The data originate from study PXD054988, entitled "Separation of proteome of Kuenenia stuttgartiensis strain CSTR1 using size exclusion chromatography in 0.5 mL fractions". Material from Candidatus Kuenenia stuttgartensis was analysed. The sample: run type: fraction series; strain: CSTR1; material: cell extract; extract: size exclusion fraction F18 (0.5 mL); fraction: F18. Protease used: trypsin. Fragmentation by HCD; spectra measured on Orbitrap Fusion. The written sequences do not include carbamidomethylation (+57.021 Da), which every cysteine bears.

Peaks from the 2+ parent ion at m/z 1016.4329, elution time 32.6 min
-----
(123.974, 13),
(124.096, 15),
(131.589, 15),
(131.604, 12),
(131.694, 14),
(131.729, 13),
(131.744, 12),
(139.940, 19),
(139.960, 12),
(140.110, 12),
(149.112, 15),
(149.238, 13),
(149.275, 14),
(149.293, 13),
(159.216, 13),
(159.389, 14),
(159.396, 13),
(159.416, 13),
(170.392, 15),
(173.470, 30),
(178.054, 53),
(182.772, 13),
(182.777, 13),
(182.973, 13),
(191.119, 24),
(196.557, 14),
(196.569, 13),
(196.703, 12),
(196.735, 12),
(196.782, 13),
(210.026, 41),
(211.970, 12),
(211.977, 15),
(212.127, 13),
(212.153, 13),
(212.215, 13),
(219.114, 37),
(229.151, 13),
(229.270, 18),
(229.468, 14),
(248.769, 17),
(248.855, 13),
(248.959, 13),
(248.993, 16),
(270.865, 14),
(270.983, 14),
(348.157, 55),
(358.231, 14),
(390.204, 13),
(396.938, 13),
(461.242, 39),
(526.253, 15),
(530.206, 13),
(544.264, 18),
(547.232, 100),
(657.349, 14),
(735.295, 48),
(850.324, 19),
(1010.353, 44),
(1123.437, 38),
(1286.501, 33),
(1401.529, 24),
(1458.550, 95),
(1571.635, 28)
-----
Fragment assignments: 191.119 = a2, 219.114 = b2, 348.157 = b3, 390.204 = internal-FEL, 461.242 = b4, 530.206 = y4-NH3, 547.232 = y4, 735.295 = y6, 850.324 = y7, 1010.353 = y8, 1123.437 = y9, 1286.501 = y10, 1401.529 = y11, 1458.550 = y12, 1571.635 = y13
First choice: AFELLGDYLCDGMPCDR (near certain, 99%)
Modified residues: only the fixed ones | Monoisotopic mass: 2030.8536 Da | Mass error: -1.2 ppm | Intensity explained: 45% | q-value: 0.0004 | Observed mass: 2030.851 Da